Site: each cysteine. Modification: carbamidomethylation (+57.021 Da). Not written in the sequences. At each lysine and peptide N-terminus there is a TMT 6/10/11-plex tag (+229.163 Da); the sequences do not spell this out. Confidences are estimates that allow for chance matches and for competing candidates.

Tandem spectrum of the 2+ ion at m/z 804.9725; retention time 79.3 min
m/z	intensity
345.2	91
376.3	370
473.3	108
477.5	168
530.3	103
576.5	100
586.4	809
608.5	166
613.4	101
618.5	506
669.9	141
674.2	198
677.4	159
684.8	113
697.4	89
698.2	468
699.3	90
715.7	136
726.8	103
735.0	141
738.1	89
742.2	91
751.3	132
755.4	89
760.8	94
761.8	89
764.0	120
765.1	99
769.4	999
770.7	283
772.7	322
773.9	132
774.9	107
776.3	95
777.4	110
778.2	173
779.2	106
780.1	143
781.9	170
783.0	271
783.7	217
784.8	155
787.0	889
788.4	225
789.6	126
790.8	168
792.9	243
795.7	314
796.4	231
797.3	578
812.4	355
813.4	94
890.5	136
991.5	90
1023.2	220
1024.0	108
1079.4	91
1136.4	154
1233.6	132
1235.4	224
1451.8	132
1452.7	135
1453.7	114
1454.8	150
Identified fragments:
345.2 b1
376.3 y1
473.3 b2
530.3 b3
586.4 y3
697.4 y4-H2O
698.2 b5
699.3 b5 13C
795.7 p-H2O^2
797.3 b6
812.4 y5
813.4 y5 13C
1079.4 y8
1136.4 y9
1233.6 b10
Peptide candidates:
  DQGPAVPEPLK (confident, 99%)
Mods: only the fixed ones | Calculated mass: 1607.9289 Da | Error: +1.0 ppm | Explained intensity: 29% | Bond coverage: 7 of 10 | Source protein: Microtubule-associated protein 6 (MAP6, Q96JE9)

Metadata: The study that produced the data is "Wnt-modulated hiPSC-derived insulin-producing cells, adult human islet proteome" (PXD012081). This sample is of Homo sapiens origin. The proteins were cleaved with trypsin. Note that the data were acquired on Orbitrap Fusion with CID fragmentation. Fragment m/z values are accurate only to about 0.5.